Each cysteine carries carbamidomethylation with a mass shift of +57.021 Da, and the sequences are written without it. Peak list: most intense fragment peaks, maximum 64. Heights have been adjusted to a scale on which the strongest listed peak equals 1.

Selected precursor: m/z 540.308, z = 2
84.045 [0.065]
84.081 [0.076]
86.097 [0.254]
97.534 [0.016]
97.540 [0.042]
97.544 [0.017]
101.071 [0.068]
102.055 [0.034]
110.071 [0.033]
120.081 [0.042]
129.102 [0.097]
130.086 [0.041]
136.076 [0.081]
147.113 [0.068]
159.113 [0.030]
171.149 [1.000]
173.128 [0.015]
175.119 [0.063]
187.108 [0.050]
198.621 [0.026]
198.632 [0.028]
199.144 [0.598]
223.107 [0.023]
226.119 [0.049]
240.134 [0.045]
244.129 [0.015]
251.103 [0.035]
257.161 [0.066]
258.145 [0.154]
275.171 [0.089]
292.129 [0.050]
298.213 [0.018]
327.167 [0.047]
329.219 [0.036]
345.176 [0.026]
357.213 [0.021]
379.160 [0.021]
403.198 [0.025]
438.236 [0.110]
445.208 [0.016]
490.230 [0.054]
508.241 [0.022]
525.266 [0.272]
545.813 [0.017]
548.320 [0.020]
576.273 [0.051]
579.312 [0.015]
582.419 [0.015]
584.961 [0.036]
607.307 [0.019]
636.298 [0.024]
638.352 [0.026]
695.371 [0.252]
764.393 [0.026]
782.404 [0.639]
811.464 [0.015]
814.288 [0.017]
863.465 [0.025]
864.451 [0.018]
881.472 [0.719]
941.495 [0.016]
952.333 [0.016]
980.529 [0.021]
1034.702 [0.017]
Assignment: VVVSGISYQK, probability 99%
Modified residues: none
Theoretical neutral mass: 1078.6023 Da
Intensity explained: 86%
Cleavages seen: 8 of 9
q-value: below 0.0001
Protein match: Major egg antigen (A0A5K4F2D7)
Residues: 298-307
Measured neutral mass: 1078.601 Da
Order not shown by the fragments: none
Peak assignments:
- 84.045: imm. Q-NH3
- 84.081: imm. K-NH3
- 86.097: imm. L/I
- 101.071: imm. Q
- 129.102: y1-H2O
- 130.086: y1-NH3
- 136.076: imm. Y
- 147.113: y1
- 159.113: internal VS-CO
- 171.149: a2
- 187.108: internal VS
- 199.144: b2
- 223.107: internal SY-CO
- 226.119: internal VSG-H2O
- 244.129: internal VSG
- 251.103: internal SY
- 257.161: y2-H2O
- 258.145: y2-NH3
- 275.171: y2
- 292.129: internal YQ
- 298.213: b3
- 345.176: internal SGIS
- 357.213: internal VSGI
- 379.160: internal SYQ
- 438.236: y3
- 508.241: y4-NH3
- 525.266: y4
- 638.352: y5
- 695.371: y6
- 764.393: y7-H2O
- 782.404: y7
- 863.465: y8-H2O
- 864.451: y8-NH3
- 881.472: y8

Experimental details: Sample species: Schistosoma mansoni. Sample details: material: esophageal fragment; time: adult, 45 days after mouse infection. The enzyme used for digestion was trypsin.